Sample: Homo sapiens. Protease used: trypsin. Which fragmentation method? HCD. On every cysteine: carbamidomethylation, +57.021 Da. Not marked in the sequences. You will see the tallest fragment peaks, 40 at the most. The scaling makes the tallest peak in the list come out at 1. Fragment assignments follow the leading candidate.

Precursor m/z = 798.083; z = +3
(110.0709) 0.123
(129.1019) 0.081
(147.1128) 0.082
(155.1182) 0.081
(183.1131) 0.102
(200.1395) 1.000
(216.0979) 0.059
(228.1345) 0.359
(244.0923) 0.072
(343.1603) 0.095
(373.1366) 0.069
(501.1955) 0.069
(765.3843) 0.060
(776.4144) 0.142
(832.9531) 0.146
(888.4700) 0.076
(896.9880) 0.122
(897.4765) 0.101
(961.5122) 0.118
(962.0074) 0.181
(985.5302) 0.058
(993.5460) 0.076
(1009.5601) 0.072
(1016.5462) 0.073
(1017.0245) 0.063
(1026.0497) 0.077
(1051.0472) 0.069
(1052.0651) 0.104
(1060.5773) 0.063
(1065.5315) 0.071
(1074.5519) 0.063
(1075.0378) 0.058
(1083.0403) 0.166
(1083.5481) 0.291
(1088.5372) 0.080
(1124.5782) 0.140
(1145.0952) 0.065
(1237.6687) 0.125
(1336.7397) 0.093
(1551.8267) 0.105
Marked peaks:
* 147.1128 = y1 +K
* 1009.5601 = y8
* 1124.5782 = y9 +D
* 1237.6687 = y10 +L
* 1336.7397 = y11 +V
* 1551.8267 = y13 +SQ
* 776.4144 = y13^2
* 832.9531 = y14^2 +L
* 896.9880 = y15^2 +Q
* 961.5122 = y16^2 +E
* 1083.0403 = y18^2 +DQ
* 228.1345 = b2 +NL
* 343.1603 = b3 +D
* 129.1019 = y1-H2O
* 1060.5773 = y9-CH4SO
* 888.4700 = y15-NH3^2
* 1016.5462 = y17-H2O^2
* 1017.0245 = y17-NH3^2
* 1051.0472 = y18-CH4SO^2
* 1074.5519 = y18-NH3^2
* 1065.5315 = b18-NH3^2
* 200.1395 = a2
* 216.0979 = internal SQ
* 244.0923 = internal DQ
* 373.1366 = internal DQE
* 501.1955 = internal DQEQ
* 962.0074 = y16^2+i
* 1083.5481 = y18^2+i
First choice: NLDQEQLSQVLDAM(ox)FERIVK (prob. 0.90)
Modified residues: oxidation on M14
Elemental formula: C103H170N28O35S
Share of listed intensity explained: 81%
Source protein: cAMP-dependent protein kinase type II-alpha regulatory subunit (PRKAR2A, P13861)
Organism: Homo sapiens